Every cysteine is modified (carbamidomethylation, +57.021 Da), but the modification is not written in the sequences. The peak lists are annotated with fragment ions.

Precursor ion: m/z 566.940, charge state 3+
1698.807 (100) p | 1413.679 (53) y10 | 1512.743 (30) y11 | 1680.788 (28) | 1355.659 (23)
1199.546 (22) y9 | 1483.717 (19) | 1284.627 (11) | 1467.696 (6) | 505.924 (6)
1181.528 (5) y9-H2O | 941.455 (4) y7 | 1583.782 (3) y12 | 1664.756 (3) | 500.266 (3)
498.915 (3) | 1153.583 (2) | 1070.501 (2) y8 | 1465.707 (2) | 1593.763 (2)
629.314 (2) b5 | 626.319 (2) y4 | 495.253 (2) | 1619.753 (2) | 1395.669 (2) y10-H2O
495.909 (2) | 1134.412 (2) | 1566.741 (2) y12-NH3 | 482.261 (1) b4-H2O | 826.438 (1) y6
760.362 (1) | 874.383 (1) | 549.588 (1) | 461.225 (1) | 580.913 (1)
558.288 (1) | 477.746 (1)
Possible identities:
1. DAVK[hydroxyisobutyryl]EEDSLHWQR	highly likely, 90%
Chemical formula: C73H111N21O26; Intensity explained: 65%; Bond coverage: 8 of 12; Protein's organism: Mus musculus

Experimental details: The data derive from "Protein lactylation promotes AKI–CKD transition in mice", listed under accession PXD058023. The origin of the sample is Mus musculus. Sample details: material: kidney. Peptides were produced with trypsin as the protease. What were the spectra measured on? timsTOF Pro. These are deconvoluted peaks, so an ion of higher charge, the precursor included, can appear at its 1+ m/z.